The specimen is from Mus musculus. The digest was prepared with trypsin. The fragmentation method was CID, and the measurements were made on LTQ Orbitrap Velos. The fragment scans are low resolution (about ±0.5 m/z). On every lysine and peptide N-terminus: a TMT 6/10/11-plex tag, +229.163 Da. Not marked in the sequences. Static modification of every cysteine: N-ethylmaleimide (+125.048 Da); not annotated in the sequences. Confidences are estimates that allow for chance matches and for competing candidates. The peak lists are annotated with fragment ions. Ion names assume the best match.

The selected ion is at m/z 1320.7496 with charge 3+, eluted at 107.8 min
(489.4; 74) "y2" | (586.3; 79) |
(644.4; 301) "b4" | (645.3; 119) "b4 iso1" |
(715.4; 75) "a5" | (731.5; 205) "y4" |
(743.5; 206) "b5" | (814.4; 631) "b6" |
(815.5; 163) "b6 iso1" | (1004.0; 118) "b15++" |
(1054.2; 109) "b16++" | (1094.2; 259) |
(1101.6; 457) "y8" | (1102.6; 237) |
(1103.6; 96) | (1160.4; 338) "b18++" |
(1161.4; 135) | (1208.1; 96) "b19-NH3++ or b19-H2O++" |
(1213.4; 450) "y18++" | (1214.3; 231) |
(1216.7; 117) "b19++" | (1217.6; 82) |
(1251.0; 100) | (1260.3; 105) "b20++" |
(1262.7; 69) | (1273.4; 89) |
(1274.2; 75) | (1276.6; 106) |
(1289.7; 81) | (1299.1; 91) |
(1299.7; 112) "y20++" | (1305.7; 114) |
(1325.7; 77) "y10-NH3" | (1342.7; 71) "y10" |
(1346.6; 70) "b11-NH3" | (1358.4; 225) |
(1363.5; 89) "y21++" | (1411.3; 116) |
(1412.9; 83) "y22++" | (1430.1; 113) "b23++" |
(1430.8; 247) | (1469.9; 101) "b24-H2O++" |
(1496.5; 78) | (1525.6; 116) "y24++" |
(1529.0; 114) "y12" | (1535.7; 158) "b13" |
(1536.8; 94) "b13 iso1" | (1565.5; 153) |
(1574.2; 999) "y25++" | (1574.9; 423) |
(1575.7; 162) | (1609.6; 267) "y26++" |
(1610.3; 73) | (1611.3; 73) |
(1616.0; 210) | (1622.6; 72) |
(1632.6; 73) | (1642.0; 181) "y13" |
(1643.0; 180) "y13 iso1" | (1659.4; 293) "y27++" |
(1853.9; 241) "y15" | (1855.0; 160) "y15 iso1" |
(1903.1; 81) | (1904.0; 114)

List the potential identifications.
VEADVAPPQVQGDLKTPDLSVQLPSADLELK
ID confidence: 99%

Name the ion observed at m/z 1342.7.
The ion observed at m/z 1342.7 is y10. It represents the last 10 residues (QLPSADLELK), charge 1+.